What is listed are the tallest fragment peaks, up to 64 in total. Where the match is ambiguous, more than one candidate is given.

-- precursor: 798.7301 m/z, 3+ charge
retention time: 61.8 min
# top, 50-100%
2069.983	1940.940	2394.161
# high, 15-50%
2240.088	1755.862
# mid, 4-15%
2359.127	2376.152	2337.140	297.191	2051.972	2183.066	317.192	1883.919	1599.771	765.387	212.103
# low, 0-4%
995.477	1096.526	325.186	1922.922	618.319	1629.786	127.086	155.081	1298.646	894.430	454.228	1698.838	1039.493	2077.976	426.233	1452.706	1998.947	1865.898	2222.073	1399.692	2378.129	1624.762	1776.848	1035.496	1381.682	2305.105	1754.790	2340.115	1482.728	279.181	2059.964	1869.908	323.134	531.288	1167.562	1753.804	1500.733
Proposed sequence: GPGIEGQGVFREATTEFSVDARA
Assignment confidence: 0.99
PTMs: none
Formula: C103H160N30O36
Matched intensity: 91%
Cleavages seen: 19 of 22
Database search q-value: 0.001
Taxon: Homo sapiens
Neutral mass: 2393.168 Da
Peak identities: 127.086 (a2+), 155.081 (b2+), 212.103 (b3+), 297.191 (a4+), 317.192 (y3+), 325.186 (b4+), 426.233 (a5+), 454.228 (b5+), 531.288 (y5+), 618.319 (y6+), 765.387 (y7+), 894.430 (y8+), 995.477 (y9+), 1035.496 (y19++), 1039.493 (b20++), 1096.526 (y10+), 1167.562 (y11+), 1298.646 (b13+), 1381.682 (b14-H2O+), 1399.692 (b14+), 1452.706 (y13+), 1482.728 (b15-H2O+), 1500.733 (b15+), 1599.771 (y14+), 1629.786 (b16+), 1698.838 (y15+), 1755.862 (y16+), 1776.848 (b17+), 1865.898 (y17-H2O+), 1883.919 (y17+), 1922.922 (y18-H2O+), 1940.940 (y18+), 2051.972 (y19-H2O+), 2059.964 (b20-H2O+), 2069.983 (y19+), 2077.976 (b20+), 2183.066 (y20+), 2222.073 (y21-H2O+), 2240.088 (y21+), 2305.105 (b22+), 2337.140 (y22+), 2394.161 (prec+)

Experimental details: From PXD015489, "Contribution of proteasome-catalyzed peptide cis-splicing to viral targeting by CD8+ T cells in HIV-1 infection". Organism of origin: Homo sapiens. Recorded for this sample: strain: C8166; material: T cell line cells; treatment: uninfected; extract: HLA class I-bound peptides (W6/32 immunoprecipitation). The experiment did not involve protease digestion of the sample. These spectra were measured on Orbitrap Fusion Lumos.